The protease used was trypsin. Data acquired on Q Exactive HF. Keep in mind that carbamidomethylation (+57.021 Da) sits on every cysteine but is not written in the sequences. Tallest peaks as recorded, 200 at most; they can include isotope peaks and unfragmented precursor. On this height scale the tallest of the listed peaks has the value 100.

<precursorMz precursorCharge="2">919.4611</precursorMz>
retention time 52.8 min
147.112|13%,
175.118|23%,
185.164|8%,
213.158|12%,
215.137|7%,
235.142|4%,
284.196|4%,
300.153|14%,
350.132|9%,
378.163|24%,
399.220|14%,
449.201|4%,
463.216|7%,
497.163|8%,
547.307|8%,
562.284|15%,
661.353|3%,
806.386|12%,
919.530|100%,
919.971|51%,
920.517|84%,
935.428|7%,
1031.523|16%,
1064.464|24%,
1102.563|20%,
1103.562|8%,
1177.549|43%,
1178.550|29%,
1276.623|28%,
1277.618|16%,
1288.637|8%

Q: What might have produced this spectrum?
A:
* VYDALVLEESGDSLAEK | 99%

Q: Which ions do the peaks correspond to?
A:
| m/z | ion |
|---|---|
| 147.112 | y1 |
| 547.307 | y5 |
| 806.386 | y8 |
| 935.428 | y9 |
| 1064.464 | y10 |
| 1177.549 | y11 |
| 1276.623 | y12 |
| 378.163 | b3 |
| 449.201 | b4 |
| 562.284 | b5 |
| 661.353 | b6 |
| 235.142 | a2 |
| 185.164 | int. LV-28 |
| 213.158 | int. LV |
| 284.196 | int. ALV |
| 300.153 | int. DAL |
| 350.132 | int. YDA |
| 399.220 | int. DALV |
| 463.216 | int. YDAL |
| 1178.550 | y11 isotope |
| 1277.618 | y12 isotope |

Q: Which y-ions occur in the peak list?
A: y1, y5, y8, y9, y10, y11 and y12.

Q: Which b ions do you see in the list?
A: b3, b4, b5 and b6.

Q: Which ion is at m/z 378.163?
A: m/z 378.163 = b3; the first 3 residues (VYD), charge 1+.